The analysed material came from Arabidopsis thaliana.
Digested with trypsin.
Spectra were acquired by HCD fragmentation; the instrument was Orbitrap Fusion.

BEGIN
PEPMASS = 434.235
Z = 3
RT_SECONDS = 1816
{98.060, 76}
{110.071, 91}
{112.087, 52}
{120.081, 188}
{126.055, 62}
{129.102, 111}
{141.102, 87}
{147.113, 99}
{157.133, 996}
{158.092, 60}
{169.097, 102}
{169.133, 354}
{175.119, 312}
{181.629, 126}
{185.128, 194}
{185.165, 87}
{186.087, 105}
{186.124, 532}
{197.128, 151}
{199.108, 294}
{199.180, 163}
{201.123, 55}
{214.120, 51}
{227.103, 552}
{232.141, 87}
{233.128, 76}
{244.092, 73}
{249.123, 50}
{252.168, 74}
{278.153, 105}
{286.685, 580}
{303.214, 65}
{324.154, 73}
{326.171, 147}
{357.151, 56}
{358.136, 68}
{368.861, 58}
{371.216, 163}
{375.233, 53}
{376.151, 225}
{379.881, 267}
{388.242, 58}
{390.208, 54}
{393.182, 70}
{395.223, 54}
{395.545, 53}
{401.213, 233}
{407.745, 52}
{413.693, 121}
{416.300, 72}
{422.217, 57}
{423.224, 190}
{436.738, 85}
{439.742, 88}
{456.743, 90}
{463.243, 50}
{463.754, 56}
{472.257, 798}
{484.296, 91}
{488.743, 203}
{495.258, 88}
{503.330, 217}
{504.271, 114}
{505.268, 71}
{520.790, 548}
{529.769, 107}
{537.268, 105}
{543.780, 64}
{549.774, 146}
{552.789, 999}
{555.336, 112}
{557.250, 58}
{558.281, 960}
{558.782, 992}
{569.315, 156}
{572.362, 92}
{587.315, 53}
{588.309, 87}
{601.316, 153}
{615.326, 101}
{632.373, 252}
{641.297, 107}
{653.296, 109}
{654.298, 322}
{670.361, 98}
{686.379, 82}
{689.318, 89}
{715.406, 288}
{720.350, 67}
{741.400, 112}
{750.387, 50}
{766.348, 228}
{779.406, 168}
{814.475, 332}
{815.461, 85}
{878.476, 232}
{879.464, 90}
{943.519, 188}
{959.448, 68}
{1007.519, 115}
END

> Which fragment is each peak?
mz,ion
147.113,y1 +K
303.214,y2 +R
416.300,y3 +I
503.330,y4 +S
252.168,y4^2
632.373,y5 +E
779.406,y6 +M[Oxidation]
390.208,y6^2
878.476,y7 +V
439.742,y7^2
1007.519,y8 +E
552.789,y9^2 +P
368.861,y9^3
601.316,y10^2 +P
401.213,y10^3
197.128,b2 +VP
423.224,b4 +PE
129.102,y1-H2O
715.406,y6-CH4SO
814.475,y7-CH4SO
407.745,y7-CH4SO^2
943.519,y8-CH4SO
495.258,y8-H2O^2
520.790,y9-CH4SO^2
543.780,y9-H2O^2
569.315,y10-CH4SO^2
169.133,a2
112.087,immonium R-NH3

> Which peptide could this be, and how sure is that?
VPPEVM[Oxidation]ESIRK, 0.99